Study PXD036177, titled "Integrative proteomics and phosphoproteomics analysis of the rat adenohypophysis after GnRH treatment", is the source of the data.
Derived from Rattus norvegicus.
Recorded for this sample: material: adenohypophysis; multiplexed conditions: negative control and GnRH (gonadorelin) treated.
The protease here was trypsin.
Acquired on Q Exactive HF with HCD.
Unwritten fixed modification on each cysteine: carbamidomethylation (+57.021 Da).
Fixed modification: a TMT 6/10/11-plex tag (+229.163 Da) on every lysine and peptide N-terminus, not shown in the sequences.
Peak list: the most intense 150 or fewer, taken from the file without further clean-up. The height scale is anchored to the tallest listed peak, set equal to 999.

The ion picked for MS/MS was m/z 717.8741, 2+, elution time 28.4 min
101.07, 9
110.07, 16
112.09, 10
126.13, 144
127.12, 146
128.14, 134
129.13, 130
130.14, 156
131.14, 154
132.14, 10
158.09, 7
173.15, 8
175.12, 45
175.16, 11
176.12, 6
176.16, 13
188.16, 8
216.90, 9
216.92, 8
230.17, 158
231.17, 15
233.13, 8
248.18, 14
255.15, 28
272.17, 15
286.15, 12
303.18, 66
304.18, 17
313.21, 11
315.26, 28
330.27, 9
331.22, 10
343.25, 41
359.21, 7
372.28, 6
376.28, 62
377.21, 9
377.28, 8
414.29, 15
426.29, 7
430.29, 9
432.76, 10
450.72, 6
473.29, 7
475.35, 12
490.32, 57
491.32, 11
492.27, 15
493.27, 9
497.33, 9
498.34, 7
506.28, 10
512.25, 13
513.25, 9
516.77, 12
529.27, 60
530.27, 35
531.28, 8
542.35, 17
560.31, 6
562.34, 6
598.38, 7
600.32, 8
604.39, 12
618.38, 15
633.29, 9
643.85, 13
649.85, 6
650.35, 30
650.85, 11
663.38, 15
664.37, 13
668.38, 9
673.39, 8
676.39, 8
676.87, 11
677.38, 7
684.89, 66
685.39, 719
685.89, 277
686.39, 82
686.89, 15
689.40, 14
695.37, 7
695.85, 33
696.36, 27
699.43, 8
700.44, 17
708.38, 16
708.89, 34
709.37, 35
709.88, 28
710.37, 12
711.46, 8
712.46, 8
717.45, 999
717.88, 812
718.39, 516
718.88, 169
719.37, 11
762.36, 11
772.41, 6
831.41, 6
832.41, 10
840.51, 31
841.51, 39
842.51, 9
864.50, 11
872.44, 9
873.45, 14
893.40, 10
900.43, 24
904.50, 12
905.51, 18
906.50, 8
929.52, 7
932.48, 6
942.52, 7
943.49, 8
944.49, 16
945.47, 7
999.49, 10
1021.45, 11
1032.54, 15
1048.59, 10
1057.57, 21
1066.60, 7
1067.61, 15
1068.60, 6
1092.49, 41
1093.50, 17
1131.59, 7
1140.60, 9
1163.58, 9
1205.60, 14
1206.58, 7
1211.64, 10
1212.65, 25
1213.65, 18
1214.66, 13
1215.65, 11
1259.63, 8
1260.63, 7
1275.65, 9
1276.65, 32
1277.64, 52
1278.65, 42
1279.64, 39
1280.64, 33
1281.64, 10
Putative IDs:
* IAQMSGNTMPR (prob. 0.90)
Chemical formula: C56[13C]4H104N17[15N]O18S2
Calculated monoisotopic mass: 1433.7322 Da
Explained intensity: 21%
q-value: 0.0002
Neutral mass: 1433.734 Da
Order taken from the database: S5-T8
Annotated peaks:
230.17 whole tag
130.14 reporter ion
131.14 reporter ion
127.12 reporter ion
126.13 reporter ion
128.14 reporter ion
129.13 reporter ion
175.12 y1
343.25 b1
1092.49 y10
315.26 a1
255.15 y2-NH3
1093.50 y10 13C
542.35 b3
272.17 y2
1032.54 b8
414.29 b2
231.17 whole tag 13C
1021.45 y9
762.36 y7
112.09 imm R-NH3
893.40 y8
132.14 reporter ion 13C
1163.58 b9
101.07 imm Q
673.39 b4
158.09 y1-NH3
176.12 y1 13C